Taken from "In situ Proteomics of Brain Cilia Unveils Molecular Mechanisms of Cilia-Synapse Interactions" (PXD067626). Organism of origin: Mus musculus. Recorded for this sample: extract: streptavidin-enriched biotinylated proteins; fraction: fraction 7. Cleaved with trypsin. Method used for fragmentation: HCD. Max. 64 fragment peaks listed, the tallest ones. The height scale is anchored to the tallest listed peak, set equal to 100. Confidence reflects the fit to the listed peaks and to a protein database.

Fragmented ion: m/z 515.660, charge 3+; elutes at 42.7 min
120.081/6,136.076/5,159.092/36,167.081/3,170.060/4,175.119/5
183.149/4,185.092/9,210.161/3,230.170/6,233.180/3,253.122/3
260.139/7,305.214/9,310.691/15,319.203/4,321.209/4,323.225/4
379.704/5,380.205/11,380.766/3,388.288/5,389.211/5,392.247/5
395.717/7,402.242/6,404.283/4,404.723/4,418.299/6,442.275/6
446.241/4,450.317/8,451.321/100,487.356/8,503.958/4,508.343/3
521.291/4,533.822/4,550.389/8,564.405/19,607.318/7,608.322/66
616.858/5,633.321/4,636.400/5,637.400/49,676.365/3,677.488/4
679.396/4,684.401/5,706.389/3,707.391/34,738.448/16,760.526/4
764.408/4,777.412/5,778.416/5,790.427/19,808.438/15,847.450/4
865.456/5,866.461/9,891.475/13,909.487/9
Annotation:
mz,ion
451.321,y1 +K[TMTpro]
550.389,y2 +V
760.526,y4 +PL
380.766,y4++
442.275,b1 +[TMTpro]-H
684.401,b3 +IE
305.214,whole tag
Candidate: [TMTpro]-HIETPLVK[TMTpro]
Reliability: 98%
Competing matches: none
Molecular formula: C59[13C]14H123N13[15N]4O18
Calculated monoisotopic mass: 1543.9583 Da
Backbone bonds with an ion: 5 of 7
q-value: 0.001
Order not fixed by the main ion series: I2-E3, P5-L6